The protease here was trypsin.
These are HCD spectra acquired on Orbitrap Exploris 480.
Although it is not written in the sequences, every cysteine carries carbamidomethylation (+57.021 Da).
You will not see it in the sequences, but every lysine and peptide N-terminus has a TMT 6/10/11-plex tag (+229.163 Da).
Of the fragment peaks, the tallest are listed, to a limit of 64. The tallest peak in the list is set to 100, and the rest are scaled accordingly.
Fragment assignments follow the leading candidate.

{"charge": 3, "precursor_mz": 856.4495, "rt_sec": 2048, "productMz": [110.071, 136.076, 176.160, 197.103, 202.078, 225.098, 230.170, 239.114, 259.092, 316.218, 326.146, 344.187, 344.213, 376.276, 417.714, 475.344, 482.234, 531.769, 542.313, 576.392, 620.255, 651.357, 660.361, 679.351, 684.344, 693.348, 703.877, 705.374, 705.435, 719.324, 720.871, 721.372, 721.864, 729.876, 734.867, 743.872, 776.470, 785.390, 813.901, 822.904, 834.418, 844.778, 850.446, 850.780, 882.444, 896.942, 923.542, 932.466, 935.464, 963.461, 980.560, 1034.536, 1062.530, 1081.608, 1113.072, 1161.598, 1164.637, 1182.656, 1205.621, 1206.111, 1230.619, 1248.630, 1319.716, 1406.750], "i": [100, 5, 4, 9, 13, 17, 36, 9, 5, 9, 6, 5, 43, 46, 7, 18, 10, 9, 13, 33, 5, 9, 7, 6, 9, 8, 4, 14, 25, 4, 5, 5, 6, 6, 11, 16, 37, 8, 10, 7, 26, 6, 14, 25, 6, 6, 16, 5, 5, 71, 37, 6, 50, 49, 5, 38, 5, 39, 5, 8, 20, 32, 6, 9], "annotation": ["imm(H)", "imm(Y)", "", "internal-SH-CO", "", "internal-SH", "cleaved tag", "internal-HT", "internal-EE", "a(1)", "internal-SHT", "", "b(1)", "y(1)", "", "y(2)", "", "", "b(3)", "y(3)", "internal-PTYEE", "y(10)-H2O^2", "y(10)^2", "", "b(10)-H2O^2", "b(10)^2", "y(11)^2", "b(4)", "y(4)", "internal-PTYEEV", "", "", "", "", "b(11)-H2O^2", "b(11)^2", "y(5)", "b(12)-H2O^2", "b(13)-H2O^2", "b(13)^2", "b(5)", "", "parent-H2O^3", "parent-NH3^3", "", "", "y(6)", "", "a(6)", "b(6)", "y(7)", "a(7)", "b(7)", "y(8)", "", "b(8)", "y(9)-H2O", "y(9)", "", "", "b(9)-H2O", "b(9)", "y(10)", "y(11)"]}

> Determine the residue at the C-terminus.
K, that is, lysine.

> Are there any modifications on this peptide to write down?
None to report.

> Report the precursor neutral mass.
2566.327 Da = 3 × (m/z − 1.00728).

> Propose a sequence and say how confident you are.
NPTYEEVVSHTTGFAETVK
Est. probability: 99%

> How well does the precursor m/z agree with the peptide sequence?
The mass error is -2.1 ppm, as the calculated m/z is 856.4513.